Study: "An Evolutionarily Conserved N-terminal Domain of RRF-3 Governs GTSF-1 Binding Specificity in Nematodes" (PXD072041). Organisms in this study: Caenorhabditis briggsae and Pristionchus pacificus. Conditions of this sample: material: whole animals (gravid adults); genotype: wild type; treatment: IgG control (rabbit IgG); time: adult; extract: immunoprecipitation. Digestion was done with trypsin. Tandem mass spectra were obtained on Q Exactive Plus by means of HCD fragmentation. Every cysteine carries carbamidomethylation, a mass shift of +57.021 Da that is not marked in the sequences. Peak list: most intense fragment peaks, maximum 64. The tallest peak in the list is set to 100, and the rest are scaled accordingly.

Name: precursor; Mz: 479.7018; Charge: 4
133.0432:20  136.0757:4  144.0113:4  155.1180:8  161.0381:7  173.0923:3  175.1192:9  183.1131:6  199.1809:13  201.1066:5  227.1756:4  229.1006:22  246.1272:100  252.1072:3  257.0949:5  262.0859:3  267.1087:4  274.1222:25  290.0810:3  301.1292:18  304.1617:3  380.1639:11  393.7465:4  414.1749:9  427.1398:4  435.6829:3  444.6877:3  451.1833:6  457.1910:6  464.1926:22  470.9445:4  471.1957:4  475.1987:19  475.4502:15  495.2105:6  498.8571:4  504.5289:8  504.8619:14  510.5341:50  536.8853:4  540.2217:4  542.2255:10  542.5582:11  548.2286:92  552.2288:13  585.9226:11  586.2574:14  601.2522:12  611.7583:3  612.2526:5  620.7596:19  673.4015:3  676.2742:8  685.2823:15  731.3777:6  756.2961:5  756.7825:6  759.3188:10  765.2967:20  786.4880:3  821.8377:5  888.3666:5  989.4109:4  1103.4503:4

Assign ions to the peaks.
133.0432 (a1), 175.1192 (y1), 199.1809 (int(LL-CO)), 227.1756 (int(LL)), 246.1272 (a2), 252.1072 (int(HN)), 262.0859 (int(CE-CO)), 267.1087 (int(EH)), 274.1222 (b2), 290.0810 (int(CE)), 301.1292 (y4^2+), 304.1617 (y2), 380.1639 (y6^2+), 414.1749 (y10^3+), 427.1398 (int(CEH)), 435.6829 (y7-H2O^2+), 444.6877 (y7^2+), 457.1910 (y11^3+), 464.1926 (y3), 475.1987 (parent-H2O^4+), 475.4502 (parent-NH3^4+), 495.2105 (y8^2+), 510.5341 (y12^3+), 540.2217 (int(LCEH)), 548.2286 (y13^3+), 552.2288 (y9^2+), 585.9226 (y14^3+), 586.2574 (y14^3+ 13C), 601.2522 (y4), 611.7583 (y10-H2O^2+), 612.2526 (y10-NH3^2+), 620.7596 (y10^2+), 676.2742 (b5), 685.2823 (y11^2+), 756.2961 (y12-H2O^2+), 756.7825 (y12-NH3^2+), 759.3188 (y6), 765.2967 (y12^2+), 821.8377 (y13^2+), 888.3666 (y7), 989.4109 (y8), 1103.4503 (y9)

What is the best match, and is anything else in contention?
CLLCEHNTEGTHCER (0.99)

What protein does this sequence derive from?
Basement membrane proteoglycan (L5515_013618, A0AAE9J6E2, Caenorhabditis briggsae), residues 1103 to 1117 (other genes whose proteins hold it: 3).

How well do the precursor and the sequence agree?
m/z calculated: 479.7016. Resulting error: +0.5 ppm.

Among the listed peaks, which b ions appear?
b2 and b5.